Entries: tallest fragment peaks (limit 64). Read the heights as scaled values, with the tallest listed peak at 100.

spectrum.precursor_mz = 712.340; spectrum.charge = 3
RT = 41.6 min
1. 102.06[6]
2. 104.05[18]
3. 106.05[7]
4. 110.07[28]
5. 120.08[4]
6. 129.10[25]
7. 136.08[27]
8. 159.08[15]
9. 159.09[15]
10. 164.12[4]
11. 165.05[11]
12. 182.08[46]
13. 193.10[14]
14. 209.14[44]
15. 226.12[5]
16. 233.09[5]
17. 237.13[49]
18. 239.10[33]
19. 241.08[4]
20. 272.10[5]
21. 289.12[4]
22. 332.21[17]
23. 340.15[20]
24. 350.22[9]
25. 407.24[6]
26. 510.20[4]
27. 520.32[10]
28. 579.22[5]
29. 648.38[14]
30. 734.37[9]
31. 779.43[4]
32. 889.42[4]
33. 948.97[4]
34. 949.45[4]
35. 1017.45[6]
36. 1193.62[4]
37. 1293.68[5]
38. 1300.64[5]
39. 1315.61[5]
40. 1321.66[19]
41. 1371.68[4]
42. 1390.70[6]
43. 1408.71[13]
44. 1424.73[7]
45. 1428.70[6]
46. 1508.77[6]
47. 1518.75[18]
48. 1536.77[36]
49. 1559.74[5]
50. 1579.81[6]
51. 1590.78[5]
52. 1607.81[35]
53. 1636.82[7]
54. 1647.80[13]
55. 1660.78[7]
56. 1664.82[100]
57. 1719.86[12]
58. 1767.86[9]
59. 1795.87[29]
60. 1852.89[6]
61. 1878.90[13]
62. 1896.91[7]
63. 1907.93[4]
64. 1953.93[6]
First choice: HVIGLQMGSNRGASQAGMTGY
Probability: 0.99
PTMs: none; Formula: C88H143N29O29S2; Cleavages seen: 14 of 20; Protein: Transgelin (Tagln, P37804); Position in protein: 173-193; Organism: Mus musculus; Residues whose order the peaks leave open: H1-V2, G8-R11, G12-S14
Explained peaks: b17+ 1664.82; b2+ 237.13; y1+ 182.08; a2+ 209.14; b15+ 1536.77; b16+ 1607.81; y2+ 239.10; b18+ 1795.87; immonium H 110.07; immonium Y 136.08; y3+ 340.15; b15-H2O+ 1518.75; immonium M 104.05; b3-H2O+ 332.21; internal AS 159.08; b6+ 648.38; b14+ 1408.71; b17-NH3+ 1647.80; b19-H2O+ 1878.90; b5+ 520.32; b3+ 350.22; a18+ 1767.86; b19+ 1896.91; a17+ 1636.82; a16+ 1579.81; b20+ 1953.93; a15+ 1508.77; b14-H2O+ 1390.70; b4+ 407.24; b16-NH3+ 1590.78; internal MT 233.09; b7+ 779.43; b11+ 1193.62; b19++ 948.97; y5-H2O+ 510.20

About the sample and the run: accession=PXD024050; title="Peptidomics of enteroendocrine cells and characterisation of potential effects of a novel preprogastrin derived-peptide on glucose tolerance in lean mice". Origin (species): Mus musculus. The experiment did not involve protease digestion of the sample. Acquisition was done on Q Exactive.